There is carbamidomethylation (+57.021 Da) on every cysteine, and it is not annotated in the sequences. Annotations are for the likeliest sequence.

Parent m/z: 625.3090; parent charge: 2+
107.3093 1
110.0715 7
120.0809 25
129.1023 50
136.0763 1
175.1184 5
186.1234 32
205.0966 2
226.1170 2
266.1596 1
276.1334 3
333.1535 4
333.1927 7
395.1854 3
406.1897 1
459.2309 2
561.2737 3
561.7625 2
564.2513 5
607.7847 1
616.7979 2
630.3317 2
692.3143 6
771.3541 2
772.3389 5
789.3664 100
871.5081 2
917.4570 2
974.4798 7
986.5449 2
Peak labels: 175.1184 y1; 406.1897 y3; 564.2513 y5; 692.3143 y6; 789.3664 y7; 395.1854 y7^2+; 917.4570 y8; 459.2309 y8^2+; 974.4798 y9; 561.2737 y10^2+; 276.1334 b3; 333.1535 b4; 771.3541 y7-H2O; 772.3389 y7-NH3; 616.7979 p-NH3^2+; 186.1234 GK internal; 205.0966 FG internal; 226.1170 PQ internal; 333.1927 FGK internal; 120.0809 imm(F)
Match: GAFGKPQGTCAR [99%]
Modified residues: only the fixed ones | Formula: C52H84N18O16S | Precursor error: +0.1 ppm | Matched intensity: 76% | Precursor neutral mass: 1248.603 Da

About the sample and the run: Digestion: trypsin. Mass spectrometer: Q Exactive.